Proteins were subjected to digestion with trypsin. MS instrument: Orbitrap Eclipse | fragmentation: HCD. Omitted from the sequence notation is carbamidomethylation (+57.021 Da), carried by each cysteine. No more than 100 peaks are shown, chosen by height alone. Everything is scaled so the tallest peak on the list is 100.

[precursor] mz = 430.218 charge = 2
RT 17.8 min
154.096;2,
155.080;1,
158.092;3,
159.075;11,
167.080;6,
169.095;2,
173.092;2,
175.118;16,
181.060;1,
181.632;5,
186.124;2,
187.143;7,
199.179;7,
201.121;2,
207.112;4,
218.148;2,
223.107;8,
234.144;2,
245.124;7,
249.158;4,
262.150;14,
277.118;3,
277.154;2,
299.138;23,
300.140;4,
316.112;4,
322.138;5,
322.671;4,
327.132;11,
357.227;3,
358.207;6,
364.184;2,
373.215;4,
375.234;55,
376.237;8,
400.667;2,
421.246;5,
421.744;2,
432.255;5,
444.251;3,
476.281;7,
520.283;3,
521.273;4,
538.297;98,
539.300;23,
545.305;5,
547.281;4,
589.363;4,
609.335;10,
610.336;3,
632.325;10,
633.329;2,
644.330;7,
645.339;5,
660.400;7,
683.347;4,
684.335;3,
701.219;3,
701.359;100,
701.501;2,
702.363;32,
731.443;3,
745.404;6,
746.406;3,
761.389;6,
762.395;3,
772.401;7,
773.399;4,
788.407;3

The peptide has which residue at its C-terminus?
The residue is arginine (R).

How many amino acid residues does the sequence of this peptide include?
It contains 7 residues.

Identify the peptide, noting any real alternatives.
SAYYLSR [99%]

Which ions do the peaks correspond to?
175.118 is y1, 262.150 is y2, 375.234 is y3, 538.297 is y4, 701.359 is y5, 772.401 is y6, 159.075 is b2, 322.138 is b3, 158.092 is y1-NH3, 245.124 is y2-NH3, 357.227 is y3-H2O, 358.207 is y3-NH3, 520.283 is y4-H2O, 521.273 is y4-NH3, 683.347 is y5-H2O, 684.335 is y5-NH3, 201.121 is internal-LS, 249.158 is internal-YL-CO, 277.154 is internal-YL, 299.138 is internal-YY-CO, 327.132 is internal-YY, 364.184 is internal-YLS, 300.140 is internal-YY-CO M+1, 376.237 is y3 M+1, 539.300 is y4 M+1, 702.363 is y5 M+1, 773.399 is y6 M+1
Probable co-eluting peptide: QAALTSLR, 2+, precursor 430.25. Ions: 476.281 is y4, 589.363 is y5, 660.400 is y6, 731.443 is y7